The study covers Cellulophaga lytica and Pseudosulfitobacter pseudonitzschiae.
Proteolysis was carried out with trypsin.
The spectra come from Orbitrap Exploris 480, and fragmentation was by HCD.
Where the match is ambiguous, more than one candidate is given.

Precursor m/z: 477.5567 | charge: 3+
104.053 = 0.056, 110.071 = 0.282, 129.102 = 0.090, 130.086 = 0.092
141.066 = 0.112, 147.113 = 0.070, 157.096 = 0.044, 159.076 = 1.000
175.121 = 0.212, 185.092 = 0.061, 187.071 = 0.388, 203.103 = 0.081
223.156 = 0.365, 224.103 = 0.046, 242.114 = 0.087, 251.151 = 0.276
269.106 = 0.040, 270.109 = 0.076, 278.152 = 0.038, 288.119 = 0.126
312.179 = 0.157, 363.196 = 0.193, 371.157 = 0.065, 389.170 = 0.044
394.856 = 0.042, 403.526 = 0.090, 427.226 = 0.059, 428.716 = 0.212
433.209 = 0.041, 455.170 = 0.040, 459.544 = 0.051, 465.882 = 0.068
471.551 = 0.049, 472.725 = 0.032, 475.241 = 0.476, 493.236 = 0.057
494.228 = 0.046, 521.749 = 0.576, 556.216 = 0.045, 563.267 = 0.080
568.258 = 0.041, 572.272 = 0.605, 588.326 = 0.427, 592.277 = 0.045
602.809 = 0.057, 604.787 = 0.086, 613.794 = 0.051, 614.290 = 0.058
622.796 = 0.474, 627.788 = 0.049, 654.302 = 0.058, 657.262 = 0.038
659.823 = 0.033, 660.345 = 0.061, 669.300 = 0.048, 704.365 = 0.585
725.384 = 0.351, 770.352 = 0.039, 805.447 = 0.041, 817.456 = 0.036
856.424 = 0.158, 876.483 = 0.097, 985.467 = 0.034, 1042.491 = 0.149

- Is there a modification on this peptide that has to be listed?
  No, none to report.

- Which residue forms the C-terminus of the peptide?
  That is arginine (R).

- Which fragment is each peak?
  175.121: y1
312.179: y2
475.241: y3
588.326: y4
725.384: y5
363.196: y5++
856.424: y6
428.716: y6++
985.467: y7
493.236: y7++
1042.491: y8
521.749: y8++
572.272: y9++
622.796: y10++
187.071: b2
288.119: b3
389.170: b4
563.267: y9-H2O++
613.794: y10-H2O++
270.109: b3-H2O
371.157: b4-H2O
159.076: a2
471.551: parent-H2O+++
185.092: TT-H2O internal
203.103: TT internal
223.156: HL-CO internal
251.151: HL internal
269.106: MH internal
455.170: GEMH internal
104.053: imm. M
110.071: imm. H
614.290: y10-H2O++ isotope

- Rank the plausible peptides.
  DATTGEMHLYHR
Confidence: very high

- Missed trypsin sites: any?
  None present.

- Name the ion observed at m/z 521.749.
  What appears at m/z 521.749 is y8++, namely the last 8 residues (GEMHLYHR), charge 2+.

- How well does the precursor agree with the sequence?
  The calculated m/z comes out at 477.5542, for an error of +5.2 ppm.